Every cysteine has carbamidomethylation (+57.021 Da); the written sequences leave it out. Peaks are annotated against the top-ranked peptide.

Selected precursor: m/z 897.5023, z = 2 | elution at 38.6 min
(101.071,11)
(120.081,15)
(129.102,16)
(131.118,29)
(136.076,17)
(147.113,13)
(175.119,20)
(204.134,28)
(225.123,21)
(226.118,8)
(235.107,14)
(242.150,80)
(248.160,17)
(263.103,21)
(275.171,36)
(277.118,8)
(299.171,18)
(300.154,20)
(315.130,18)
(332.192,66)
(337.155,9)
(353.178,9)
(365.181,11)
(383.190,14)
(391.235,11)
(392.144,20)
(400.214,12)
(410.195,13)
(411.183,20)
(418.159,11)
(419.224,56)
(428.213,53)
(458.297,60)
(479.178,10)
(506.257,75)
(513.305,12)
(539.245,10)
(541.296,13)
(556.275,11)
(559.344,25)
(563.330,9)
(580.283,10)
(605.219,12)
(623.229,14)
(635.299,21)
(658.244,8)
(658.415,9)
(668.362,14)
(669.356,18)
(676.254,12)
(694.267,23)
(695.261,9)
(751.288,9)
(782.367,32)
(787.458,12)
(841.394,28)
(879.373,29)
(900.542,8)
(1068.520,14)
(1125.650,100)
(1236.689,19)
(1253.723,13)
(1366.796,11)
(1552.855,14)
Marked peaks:
m/z 147.113: y1 +K
m/z 248.160: y2 +T
m/z 458.297: y4 +PI
m/z 559.344: y5 +T
m/z 658.415: y6 +V
m/z 787.458: y7 +E
m/z 900.542: y8 +L
m/z 1125.650: y10 +PQ
m/z 563.330: y10^2+
m/z 1366.796: y12 +IQ
m/z 1552.855: y14 +GE
m/z 242.150: b2 +LQ
m/z 299.171: b3 +G
m/z 428.213: b4 +E
m/z 541.296: b5 +I
m/z 669.356: b6 +Q
m/z 129.102: y1-H2O
m/z 1236.689: y11-NH3
m/z 225.123: b2-NH3
m/z 411.183: b4-NH3
m/z 513.305: a5
m/z 300.154: internal GEI
m/z 315.130: internal QGE
m/z 668.362: internal PQLEVT
m/z 101.071: Imm-Q
Sequence: LQGEIQPQLEVTPITK - 0.99
Mods: none | Monoisotopic mass: 1792.9935 Da | Precursor mass error: -1.9 ppm | Intensity explained: 44% | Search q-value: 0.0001 | Neutral mass: 1792.990 Da

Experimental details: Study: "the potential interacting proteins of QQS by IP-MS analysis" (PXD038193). The sample was prepared from Arabidopsis thaliana. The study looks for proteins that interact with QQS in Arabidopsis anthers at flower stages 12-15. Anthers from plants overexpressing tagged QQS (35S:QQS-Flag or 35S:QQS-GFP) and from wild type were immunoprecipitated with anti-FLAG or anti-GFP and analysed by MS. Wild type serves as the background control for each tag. Experimental condition: material: anthers; time: flower stage 12-15; genotype: wild type; extract: anti-FLAG immunoprecipitation. Protease for the digest: trypsin. Spectra from LTQ, fragmentation method HCD.